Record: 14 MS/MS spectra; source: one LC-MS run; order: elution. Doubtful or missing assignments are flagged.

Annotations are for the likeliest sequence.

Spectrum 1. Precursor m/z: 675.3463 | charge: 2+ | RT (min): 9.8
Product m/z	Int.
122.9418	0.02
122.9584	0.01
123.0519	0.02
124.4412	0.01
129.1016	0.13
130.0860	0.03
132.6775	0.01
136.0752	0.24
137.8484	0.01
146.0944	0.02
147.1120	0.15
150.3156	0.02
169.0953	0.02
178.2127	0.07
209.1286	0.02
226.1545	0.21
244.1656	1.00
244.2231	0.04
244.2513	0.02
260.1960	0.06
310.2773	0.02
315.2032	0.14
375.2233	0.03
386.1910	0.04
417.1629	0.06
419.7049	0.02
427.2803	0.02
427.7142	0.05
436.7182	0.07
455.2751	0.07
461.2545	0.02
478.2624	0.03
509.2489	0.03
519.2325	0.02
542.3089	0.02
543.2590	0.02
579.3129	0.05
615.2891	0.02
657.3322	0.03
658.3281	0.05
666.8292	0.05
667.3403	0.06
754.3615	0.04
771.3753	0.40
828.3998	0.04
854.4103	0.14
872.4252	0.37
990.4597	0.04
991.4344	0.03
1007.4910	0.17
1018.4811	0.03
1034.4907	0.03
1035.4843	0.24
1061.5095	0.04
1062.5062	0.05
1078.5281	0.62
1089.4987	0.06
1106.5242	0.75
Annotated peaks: 147.1120 is y1 +K, 244.1656 is y2 +P, 315.2032 is y3 +A, 478.2624 is y4 +Y, 579.3129 is y5 +T, 455.2751 is b4, 542.3089 is b5 +S, 771.3753 is b7 +ND, 386.1910 is b7++, 872.4252 is b8 +T, 436.7182 is b8++, 1035.4843 is b9 +Y, 1106.5242 is b10 +A, 129.1016 is y1-H2O, 130.0860 is y1-NH3, 226.1545 is y2-H2O, 1062.5062 is y10-NH3, 854.4103 is b8-H2O, 427.7142 is b8-H2O++, 509.2489 is b9-H2O++, 1089.4987 is b10-NH3, 427.2803 is a4, 1007.4910 is a9, 1078.5281 is a10, 666.8292 is precursor-NH3++, 136.0752 is imm Y
Best candidate: RNAISNDTYAPK 99%
Modified residues: none
Chemical formula: C57H92N18O20
Precursor mass error: +3.3 ppm

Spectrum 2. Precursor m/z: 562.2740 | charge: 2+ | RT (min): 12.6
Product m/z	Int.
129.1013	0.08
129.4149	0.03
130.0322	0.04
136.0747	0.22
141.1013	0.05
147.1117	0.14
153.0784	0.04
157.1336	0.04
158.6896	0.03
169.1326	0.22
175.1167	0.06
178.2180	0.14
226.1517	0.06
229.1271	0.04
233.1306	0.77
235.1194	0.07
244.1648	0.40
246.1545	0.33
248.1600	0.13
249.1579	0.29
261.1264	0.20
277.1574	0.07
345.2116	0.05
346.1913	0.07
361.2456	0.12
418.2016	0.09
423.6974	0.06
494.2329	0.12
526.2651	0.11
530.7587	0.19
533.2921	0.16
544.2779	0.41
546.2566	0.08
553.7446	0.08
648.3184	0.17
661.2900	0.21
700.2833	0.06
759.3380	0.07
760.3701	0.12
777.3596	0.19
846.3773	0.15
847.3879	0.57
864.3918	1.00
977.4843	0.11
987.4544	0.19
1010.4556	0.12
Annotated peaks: 175.1167 is y1 +R, 246.1545 is y2 +A, 418.2016 is y4 +GN[+0.9840], 661.2900 is y6 +NE, 760.3701 is y7 +V, 847.3879 is y8 +S, 1010.4556 is y9 +Y, 277.1574 is b2 +IY, 229.1271 is y2-NH3, 249.1579 is a2, 136.0747 is imm Y
Best candidate: IYSVNEGN[+0.9840]AR 75%; IYSVN[+0.9840]EGNAR 20%

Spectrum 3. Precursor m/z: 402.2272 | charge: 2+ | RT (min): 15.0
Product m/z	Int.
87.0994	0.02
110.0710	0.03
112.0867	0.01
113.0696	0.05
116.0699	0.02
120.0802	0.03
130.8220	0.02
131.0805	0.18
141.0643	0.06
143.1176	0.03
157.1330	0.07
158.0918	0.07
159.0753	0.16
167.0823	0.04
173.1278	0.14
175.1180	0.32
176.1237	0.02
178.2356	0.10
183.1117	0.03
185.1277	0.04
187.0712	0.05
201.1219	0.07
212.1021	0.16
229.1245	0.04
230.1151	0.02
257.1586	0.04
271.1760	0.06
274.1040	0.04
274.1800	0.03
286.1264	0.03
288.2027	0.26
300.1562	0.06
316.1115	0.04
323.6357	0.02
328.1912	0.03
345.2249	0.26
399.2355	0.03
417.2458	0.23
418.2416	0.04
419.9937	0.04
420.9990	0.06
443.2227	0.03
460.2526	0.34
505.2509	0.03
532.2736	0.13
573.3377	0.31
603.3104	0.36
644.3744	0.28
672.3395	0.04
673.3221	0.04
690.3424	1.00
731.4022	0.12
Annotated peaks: 175.1180 is y1 +R, 345.2249 is y3 +AV, 460.2526 is y4 +D, 573.3377 is y5 +L, 644.3744 is y6 +A, 731.4022 is y7 +S, 159.0753 is b2 +AS, 230.1151 is b3 +A, 158.0918 is y1-NH3, 257.1586 is y2-NH3, 443.2227 is y4-NH3, 141.0643 is b2-H2O, 212.1021 is b3-H2O, 131.0805 is a2, 157.1330 is internal-AL-CO, 185.1277 is internal-AL, 187.0712 is internal-DA, 300.1562 is internal-ALD, 112.0867 is imm R-NH3
Best candidate: ASALDAVR as its M+1 isotope 99%
Modified residues: none
Chemical formula: C33H59N11O12

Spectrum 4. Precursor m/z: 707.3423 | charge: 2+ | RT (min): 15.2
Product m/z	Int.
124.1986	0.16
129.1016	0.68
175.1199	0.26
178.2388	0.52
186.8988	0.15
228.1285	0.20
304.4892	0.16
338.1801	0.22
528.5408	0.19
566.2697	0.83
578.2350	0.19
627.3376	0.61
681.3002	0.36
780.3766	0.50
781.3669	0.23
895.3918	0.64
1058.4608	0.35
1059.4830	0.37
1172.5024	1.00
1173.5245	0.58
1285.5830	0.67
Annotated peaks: 175.1199 is y1 +R, 338.1801 is y2 +Y, 566.2697 is y4 +NN, 681.3002 is y5 +N[+0.9840], 780.3766 is y6 +V, 895.3918 is y7 +D, 1058.4608 is y8 +Y, 1172.5024 is y9 +N, 1285.5830 is y10 +L, 578.2350 is y9-NH3++, 1059.4830 is b9-NH3
Best candidate: KLNYDVN[+0.9840]NNYR 95%
Modified residues: deamidation on N7
Chemical formula: C61H92N18O21
Precursor mass error: +1.1 ppm

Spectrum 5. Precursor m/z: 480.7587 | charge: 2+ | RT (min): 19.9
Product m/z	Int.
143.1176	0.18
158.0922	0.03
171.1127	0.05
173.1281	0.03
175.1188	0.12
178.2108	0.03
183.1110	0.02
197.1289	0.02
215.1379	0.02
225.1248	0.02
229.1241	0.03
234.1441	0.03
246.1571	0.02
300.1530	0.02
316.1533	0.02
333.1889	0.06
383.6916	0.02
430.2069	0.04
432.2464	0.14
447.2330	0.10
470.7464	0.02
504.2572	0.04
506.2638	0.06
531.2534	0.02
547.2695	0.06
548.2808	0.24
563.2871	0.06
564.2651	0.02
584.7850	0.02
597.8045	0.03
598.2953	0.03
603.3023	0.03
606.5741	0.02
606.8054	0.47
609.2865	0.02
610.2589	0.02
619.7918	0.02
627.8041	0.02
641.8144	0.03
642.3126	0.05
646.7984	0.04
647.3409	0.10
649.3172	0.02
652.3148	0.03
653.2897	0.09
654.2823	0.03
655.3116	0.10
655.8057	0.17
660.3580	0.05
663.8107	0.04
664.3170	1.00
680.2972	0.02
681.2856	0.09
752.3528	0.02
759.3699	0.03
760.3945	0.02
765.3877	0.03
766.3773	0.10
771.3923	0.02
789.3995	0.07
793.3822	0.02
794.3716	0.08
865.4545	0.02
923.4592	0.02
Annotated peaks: 234.1441 is y2 +SK, 432.2464 is y4 +PT, 547.2695 is y5 +D, 660.3580 is y6 +I, 789.3995 is y7 +E, 171.1127 is b2 +GL, 300.1530 is b3 +E, 771.3923 is y7-H2O, 143.1176 is a2
Best candidate: GLEIDPTSK as its M+1 isotope 80%

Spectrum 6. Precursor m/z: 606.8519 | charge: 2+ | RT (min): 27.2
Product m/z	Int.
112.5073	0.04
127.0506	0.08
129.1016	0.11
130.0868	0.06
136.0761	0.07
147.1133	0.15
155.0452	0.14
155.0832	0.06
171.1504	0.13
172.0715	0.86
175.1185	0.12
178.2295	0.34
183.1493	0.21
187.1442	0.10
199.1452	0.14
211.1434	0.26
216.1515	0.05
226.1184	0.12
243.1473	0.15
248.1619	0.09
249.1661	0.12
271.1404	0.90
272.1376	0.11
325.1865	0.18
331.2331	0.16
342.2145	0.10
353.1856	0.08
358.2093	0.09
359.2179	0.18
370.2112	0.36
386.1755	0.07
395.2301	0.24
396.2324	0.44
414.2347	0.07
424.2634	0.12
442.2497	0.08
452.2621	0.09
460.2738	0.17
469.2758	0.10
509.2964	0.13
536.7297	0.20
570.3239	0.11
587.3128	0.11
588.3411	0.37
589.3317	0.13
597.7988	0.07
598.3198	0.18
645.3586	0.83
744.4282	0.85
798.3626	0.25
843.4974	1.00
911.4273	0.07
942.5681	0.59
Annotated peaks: nothing assigned
Best candidate: not identified

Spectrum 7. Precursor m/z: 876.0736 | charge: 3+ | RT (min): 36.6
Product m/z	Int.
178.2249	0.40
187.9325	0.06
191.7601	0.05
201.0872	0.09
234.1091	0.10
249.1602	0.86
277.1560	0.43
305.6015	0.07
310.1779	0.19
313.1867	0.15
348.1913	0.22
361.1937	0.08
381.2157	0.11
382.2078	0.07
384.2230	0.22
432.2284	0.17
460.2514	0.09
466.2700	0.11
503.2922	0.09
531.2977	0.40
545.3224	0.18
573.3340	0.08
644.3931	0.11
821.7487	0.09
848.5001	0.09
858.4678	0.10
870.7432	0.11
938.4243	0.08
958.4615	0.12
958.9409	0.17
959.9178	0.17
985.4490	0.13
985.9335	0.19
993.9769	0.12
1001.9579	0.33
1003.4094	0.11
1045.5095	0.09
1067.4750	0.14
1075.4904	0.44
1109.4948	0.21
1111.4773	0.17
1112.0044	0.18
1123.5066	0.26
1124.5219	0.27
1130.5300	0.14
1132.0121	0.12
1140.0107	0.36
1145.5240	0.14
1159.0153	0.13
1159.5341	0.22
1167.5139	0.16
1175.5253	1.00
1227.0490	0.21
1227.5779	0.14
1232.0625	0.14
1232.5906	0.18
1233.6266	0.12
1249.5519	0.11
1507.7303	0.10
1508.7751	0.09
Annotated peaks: 310.1779 is y2 +YK, 381.2157 is y3 +A, 1507.7303 is y13, 1001.9579 is y18++, 1075.4904 is y19++ +F, 1140.0107 is y20++ +E, 1175.5253 is y21++ +A, 1232.0625 is y22++ +L, 277.1560 is b2 +YL, 348.1913 is b3 +A, 958.9409 is b17++, 1123.5066 is b20++ +SLE, 1159.0153 is b21++ +A, 249.1602 is a2, 201.0872 is internal-AE
Best candidate: YLAEFSAEADRQDAAQQSLEAYK with a sodium ion in place of a proton (+21.982 Da) (unlocalised) 40%

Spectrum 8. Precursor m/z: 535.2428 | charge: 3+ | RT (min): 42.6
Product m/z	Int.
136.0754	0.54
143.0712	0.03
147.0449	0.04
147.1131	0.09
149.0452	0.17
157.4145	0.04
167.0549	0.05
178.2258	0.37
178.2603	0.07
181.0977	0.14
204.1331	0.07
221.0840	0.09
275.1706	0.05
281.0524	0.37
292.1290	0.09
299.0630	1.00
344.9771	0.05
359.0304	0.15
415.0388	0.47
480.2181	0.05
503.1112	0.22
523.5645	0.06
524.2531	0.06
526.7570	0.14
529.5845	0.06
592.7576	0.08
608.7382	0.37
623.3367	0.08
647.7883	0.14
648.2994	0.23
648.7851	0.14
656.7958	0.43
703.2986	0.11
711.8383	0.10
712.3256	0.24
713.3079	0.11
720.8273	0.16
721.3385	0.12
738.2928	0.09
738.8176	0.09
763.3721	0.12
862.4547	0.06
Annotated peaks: 147.1131 is y1 +K, 204.1331 is y2 +G, 275.1706 is y3 +A, 526.7570 is y11++, 656.7958 is y13++ +ME, 720.8273 is y14++ +Q, 292.1290 is b2 +YQ, 647.7883 is y13-H2O++, 136.0754 is imm Y
Best candidate: YQMEIGNGLGDLAGK and a calcium ion in place of two protons (+37.947 Da), position not fixed by the fragments 40%

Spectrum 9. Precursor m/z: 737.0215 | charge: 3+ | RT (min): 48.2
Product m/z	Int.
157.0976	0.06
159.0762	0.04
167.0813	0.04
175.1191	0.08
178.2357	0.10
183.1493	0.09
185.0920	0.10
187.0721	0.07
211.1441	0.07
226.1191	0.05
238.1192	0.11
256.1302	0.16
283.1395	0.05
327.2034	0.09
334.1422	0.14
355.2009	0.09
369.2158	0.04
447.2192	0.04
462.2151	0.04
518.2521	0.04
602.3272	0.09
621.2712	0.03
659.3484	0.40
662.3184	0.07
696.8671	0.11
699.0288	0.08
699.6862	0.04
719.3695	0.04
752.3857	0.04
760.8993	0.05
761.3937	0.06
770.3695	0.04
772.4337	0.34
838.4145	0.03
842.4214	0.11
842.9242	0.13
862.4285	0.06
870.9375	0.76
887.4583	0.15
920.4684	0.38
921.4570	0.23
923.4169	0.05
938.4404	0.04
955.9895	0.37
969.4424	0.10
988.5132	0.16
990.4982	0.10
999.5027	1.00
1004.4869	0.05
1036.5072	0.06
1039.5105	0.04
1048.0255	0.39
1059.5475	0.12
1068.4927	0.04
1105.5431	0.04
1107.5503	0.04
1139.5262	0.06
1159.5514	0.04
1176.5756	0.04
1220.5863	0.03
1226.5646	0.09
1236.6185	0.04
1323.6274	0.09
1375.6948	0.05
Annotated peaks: nothing assigned
Best candidate: unassigned

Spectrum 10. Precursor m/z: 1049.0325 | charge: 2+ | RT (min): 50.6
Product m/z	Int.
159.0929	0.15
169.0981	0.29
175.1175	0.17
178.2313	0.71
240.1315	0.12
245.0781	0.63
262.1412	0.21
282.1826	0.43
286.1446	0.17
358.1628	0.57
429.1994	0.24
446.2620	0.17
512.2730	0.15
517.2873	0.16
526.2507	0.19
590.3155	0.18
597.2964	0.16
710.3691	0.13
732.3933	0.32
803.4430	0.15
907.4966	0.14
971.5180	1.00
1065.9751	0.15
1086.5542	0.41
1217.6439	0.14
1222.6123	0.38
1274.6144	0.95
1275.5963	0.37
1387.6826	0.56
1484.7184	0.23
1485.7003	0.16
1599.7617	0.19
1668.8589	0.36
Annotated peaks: nothing assigned
Best candidate: no reliable match

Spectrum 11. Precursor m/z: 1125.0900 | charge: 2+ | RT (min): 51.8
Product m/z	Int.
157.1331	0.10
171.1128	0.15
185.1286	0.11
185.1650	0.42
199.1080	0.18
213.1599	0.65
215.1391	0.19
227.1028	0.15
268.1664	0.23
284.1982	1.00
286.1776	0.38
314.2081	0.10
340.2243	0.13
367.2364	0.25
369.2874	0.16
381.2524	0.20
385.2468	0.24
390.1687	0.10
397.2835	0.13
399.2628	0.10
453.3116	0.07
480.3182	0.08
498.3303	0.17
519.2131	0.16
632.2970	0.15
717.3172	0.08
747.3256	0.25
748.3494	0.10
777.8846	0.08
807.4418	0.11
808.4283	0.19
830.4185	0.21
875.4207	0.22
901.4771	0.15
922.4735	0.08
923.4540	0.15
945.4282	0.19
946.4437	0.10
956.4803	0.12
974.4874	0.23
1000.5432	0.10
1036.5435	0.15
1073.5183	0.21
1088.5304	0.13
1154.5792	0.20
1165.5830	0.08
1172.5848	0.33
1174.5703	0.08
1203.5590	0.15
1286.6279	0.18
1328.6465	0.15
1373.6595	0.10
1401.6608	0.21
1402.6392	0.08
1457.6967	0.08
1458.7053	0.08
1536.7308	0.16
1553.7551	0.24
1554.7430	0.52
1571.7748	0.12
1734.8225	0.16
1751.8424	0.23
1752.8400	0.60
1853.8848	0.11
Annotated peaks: 807.4418 is y7, 922.4735 is y8 +D, 1553.7551 is y13, 1751.8424 is y15 +PT, 213.1599 is b2 +LV, 284.1982 is b3 +A, 397.2835 is b4 +L, 498.3303 is b5 +T, 1536.7308 is y13-NH3, 1734.8225 is y15-NH3, 974.4874 is y17-H2O++, 480.3182 is b5-H2O, 185.1650 is a2, 369.2874 is a4, 268.1664 is internal-ALT-H2O, 286.1776 is internal-ALT, 385.2468 is internal-VALT, 390.1687 is internal-PEY, 519.2131 is internal-PEYE, 632.2970 is internal-PEYEL, 717.3172 is internal-PTPEYE, 747.3256 is internal-PEYELD
Best candidate: LVALTPTPEYELDKVNNGLY 90%
Modified residues: none
Chemical formula: C103H161N23O33
Precursor mass error: +1.2 ppm

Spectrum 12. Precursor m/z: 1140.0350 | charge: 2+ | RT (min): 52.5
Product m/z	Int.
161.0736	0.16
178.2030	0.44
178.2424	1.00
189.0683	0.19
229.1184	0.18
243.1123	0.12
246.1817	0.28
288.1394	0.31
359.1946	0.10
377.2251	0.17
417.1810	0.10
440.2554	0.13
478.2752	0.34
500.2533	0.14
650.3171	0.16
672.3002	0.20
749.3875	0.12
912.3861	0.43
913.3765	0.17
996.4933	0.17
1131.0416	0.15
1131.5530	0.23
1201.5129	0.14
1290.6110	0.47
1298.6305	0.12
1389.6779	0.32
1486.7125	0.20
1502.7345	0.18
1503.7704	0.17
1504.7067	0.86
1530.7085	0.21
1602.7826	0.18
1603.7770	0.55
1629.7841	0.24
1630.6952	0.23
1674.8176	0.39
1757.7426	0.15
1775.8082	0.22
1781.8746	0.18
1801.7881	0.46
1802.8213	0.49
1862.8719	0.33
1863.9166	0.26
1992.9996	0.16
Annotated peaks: 246.1817 is y2 +VK, 377.2251 is y3 +M, 478.2752 is y4 +T, 650.3171 is y6 +GD, 749.3875 is y7 +V, 1504.7067 is y14, 1603.7770 is y15 +V, 1674.8176 is y16 +A, 1862.8719 is y18 +ST, 189.0683 is b2 +GM, 288.1394 is b3 +V, 417.1810 is b4 +E, 912.3861 is b9, 1530.7085 is b15, 1801.7881 is b18 +VGD, 1486.7125 is y14-H2O, 161.0736 is a2, 1131.0416 is precursor-H2O++, 229.1184 is internal-VE, 359.1946 is internal-STAV, 1131.5530 is precursor-H2O++ isotope
Best candidate: GMVESTAVDVSMTTVVGDTMVK, carrying a sodium ion in place of a proton (+21.982 Da) at an undetermined site 90%

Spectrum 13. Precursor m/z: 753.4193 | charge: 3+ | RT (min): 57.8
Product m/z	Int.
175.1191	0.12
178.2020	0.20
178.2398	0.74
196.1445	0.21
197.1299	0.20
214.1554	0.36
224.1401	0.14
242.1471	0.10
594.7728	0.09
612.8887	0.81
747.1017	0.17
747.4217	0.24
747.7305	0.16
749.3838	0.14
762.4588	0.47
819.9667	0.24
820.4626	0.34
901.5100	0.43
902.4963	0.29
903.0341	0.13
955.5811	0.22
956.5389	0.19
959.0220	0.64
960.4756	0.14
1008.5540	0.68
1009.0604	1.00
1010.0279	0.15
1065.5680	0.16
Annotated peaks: 175.1191 is y1 +R, 955.5811 is y9, 612.8887 is y11++ +LR, 762.4588 is y14++ +ALD, 819.9667 is y15++ +D, 901.5100 is y16++ +Y, 959.0220 is y17++ +D, 1008.5540 is y18++ +V, 242.1471 is b2 +QL, 224.1401 is b2-H2O, 214.1554 is a2, 747.4217 is precursor-NH3+++, 820.4626 is y15++ isotope, 1009.0604 is y18++ isotope
Best candidate: QLVDYDALDLRPFLPGAVVR as its M+1 isotope 90%
Modified residues: none
Chemical formula: C104H165N27O29

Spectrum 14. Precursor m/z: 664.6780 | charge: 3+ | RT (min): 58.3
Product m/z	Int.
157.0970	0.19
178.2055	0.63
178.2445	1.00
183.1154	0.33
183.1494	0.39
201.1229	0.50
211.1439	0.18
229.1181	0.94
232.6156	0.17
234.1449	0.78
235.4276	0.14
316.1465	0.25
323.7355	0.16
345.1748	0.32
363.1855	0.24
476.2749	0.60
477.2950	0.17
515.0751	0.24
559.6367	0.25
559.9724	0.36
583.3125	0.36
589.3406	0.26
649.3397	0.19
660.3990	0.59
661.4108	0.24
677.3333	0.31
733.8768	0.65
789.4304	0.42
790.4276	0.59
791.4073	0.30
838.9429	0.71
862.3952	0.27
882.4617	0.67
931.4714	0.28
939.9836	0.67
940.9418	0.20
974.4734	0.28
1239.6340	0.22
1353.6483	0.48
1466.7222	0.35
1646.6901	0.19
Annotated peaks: 234.1449 is y2 +SK, 363.1855 is y3 +E, 476.2749 is y4 +I, 660.3990 is y6 +AI, 789.4304 is y7 +E, 1353.6483 is y12, 677.3333 is y12++, 1466.7222 is y13 +I, 733.8768 is y13++, 790.4276 is y14++ +I, 838.9429 is y15++ +P, 939.9836 is y17++ +DS, 229.1181 is b2 +LD, 316.1465 is b3 +S, 882.4617 is b8, 345.1748 is y3-H2O, 931.4714 is y17-NH3++, 201.1229 is a2, 183.1494 is internal-PI-CO, 211.1439 is internal-PI
Best candidate: LDSPIINEGELEAIIESK with a sodium ion in place of a proton (+21.982 Da) (unlocalised) 90%

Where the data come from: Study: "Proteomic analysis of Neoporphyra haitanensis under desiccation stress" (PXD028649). The analysed material came from Pyropia haitanensis. Peptides were generated by digestion with trypsin. Acquired on Orbitrap Fusion Lumos with HCD.